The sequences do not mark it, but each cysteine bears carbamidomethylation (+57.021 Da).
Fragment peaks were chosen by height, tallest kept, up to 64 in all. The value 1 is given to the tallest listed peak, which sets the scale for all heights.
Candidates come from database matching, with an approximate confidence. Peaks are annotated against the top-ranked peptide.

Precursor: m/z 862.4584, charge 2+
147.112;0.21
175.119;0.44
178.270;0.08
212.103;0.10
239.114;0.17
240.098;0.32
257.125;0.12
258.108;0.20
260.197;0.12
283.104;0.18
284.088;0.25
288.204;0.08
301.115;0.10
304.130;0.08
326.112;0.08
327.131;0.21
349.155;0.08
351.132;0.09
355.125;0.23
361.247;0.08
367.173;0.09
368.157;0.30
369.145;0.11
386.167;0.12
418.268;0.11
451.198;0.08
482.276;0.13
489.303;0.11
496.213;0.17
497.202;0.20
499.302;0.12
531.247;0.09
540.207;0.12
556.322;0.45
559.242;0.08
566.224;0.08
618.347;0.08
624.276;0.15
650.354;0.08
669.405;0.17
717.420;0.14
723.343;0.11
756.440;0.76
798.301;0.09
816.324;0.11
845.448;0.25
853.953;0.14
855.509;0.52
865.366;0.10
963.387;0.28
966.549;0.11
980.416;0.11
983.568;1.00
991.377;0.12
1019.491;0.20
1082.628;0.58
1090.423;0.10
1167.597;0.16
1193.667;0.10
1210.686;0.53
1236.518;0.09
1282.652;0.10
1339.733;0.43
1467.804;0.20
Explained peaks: {"y1": 175.119, "b2-H2O": 239.114, "b2-NH3": 240.098, "b2": 257.125, "int. QE": 258.108, "b3-H2O": 367.173, "b3-NH3": 368.157, "int. QQE": 386.167, "y4-NH3": 482.276, "b4-H2O": 496.213, "b4-NH3": 497.202, "y4": 499.302, "y5": 556.322, "b5-H2O": 624.276, "y6": 669.405, "b6-H2O": 723.343, "y7": 756.440, "p-NH3++": 853.953, "y8": 855.509, "y9-NH3": 966.549, "y9": 983.568, "y10": 1082.628, "y11-NH3": 1193.667, "y11": 1210.686, "y12": 1339.733, "y13": 1467.804}
Possible peptides: {"QQQEQVQVSLGPQVR": "99%"}
Theoretical neutral mass: 1722.9013 Da; Mass error: +0.6 ppm; Intensity explained: 62%; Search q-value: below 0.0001

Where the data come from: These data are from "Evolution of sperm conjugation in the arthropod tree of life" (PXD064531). Recorded for this sample: organism: Cuerna striata; material: spermatostyles (pooled from several males); extract: SDS-PAGE gel slice, in-gel tryptic digest; fraction: gel slice 2. Digestion of the proteins employed trypsin. MS instrument: Orbitrap Fusion Lumos.